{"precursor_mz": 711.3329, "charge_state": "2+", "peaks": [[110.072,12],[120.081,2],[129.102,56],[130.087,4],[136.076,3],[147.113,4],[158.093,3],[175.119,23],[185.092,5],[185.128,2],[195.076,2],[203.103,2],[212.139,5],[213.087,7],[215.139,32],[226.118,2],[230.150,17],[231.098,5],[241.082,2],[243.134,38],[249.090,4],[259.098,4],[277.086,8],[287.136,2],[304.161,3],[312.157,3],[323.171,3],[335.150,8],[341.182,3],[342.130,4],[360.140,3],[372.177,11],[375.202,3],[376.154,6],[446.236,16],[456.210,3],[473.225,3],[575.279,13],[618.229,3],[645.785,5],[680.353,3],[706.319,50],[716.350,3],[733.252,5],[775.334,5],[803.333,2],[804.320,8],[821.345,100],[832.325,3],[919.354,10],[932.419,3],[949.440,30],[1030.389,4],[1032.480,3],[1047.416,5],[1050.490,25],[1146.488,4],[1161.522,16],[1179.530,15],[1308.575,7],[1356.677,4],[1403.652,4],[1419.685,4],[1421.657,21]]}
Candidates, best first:
1. LEETKN(+0.98)MEAAER, 99%
Monoisotopic mass: 1420.6504 Da
Precursor error: +0.6 ppm
Neutral mass: 1420.651 Da
Order not fixed by the main ion series: none
Peaks accounted for: y1 +R 175.119, y2 +E 304.161, y3 +A 375.202, y4 +A 446.236, y5 +E 575.279, y6 +M 706.319, y7 +N(+0.98) 821.345, y8 +K 949.440, y9 +T 1050.490, y10 +E 1179.530, y11 +E 1308.575, b2 +LE 243.134, b3 +E 372.177, b4 +T 473.225, b6 +KN(+0.98) 716.350, y1-17 158.093, y2-17 287.136, y7-18 803.333, y7-17 804.320, y8-17 932.419, y9-18 1032.480, y10-18 1161.522, y11-18(2+) 645.785, a2 215.139, prec 1421.657, internal ET-28 203.103, internal TK-18 212.139, internal ET-18 213.087, internal TK 230.150, internal ET 231.098, internal EET-18 342.130, internal EET 360.140

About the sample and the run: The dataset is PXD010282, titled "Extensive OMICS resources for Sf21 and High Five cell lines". The study covers Spodoptera frugiperda and Trichoplusia ni. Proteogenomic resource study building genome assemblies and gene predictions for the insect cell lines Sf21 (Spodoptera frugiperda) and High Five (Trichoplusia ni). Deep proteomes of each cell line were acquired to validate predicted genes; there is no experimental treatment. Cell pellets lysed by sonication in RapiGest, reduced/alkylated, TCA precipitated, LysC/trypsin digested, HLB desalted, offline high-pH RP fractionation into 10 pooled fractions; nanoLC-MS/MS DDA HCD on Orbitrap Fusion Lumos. Experimental condition: strain: Sf21; material: cells; extract: tryptic peptides, high pH reversed-phase prefractionated; method: MaxQuant Andromeda peak list, HCD FTMS. Proteins were digested with trypsin. The software merged each recognised isotope cluster into one peak at charge 1.